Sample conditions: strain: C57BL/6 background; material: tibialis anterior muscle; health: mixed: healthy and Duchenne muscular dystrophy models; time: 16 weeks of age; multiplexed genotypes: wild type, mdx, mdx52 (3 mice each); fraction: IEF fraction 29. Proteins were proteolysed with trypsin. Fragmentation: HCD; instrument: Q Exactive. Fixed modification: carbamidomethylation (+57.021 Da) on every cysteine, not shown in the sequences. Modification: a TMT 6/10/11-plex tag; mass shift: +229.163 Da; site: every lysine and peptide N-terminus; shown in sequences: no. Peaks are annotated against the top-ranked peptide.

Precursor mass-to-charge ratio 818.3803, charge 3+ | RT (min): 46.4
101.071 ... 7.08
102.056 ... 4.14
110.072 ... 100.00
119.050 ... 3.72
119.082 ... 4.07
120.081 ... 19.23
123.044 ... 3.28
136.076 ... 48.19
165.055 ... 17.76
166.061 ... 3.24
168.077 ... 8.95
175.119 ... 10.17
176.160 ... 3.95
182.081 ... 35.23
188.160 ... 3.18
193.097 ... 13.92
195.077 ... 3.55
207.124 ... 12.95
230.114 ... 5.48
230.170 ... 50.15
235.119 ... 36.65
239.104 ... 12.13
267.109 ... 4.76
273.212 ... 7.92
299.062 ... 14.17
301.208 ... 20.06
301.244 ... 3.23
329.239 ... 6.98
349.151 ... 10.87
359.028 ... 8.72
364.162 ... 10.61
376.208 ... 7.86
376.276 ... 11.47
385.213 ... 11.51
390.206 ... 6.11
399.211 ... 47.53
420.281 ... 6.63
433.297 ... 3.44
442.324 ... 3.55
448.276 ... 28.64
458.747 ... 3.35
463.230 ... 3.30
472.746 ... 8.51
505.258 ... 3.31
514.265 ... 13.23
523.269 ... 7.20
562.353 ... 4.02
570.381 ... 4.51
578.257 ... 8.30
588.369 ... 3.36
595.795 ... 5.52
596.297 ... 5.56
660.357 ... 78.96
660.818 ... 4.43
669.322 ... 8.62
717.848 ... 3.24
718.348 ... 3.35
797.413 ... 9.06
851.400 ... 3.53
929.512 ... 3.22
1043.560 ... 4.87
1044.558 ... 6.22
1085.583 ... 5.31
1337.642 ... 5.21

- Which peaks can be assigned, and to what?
  182.081: y1 +Y, 239.104: y2 +G, 301.208: b1 +A, 448.276: b2 +F, 660.357: b4 +PD, 797.413: b5 +H, 399.211: b5^2+, 472.746: b6^2+ +F, 523.269: b7^2+ +T, 1337.642: b9 +YE, 669.322: b9^2+, 717.848: b10^2+ +P, 349.151: y3-H2O, 390.206: b5-H2O^2+, 514.265: b7-H2O^2+, 595.795: b8-H2O^2+, 273.212: a1, 420.281: a2, 207.124: int. PH-CO, 230.114: int. TQ, 235.119: int. PH, 267.109: int. HE, 364.162: int. EPH, 463.230: int. PHEV, 578.257: int. PHEVD, 101.071: imm Q, 102.056: imm E, 110.072: imm H, 120.081: imm F, 136.076: imm Y, 230.170: tag ion, 596.297: b8-H2O^2+ isotope, 718.348: b10^2+ isotope

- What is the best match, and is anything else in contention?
  #1 AFPDHFTYEPHEVDATQGY [99%]

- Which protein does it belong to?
  Glycogen [starch] synthase, muscle (Gys1, Q9Z1E4), residues 616 to 634.

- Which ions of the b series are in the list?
  b1, b2, b4, b5, b6, b7, b9 and b10.

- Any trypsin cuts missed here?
  Zero.

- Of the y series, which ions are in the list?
  y1 and y2.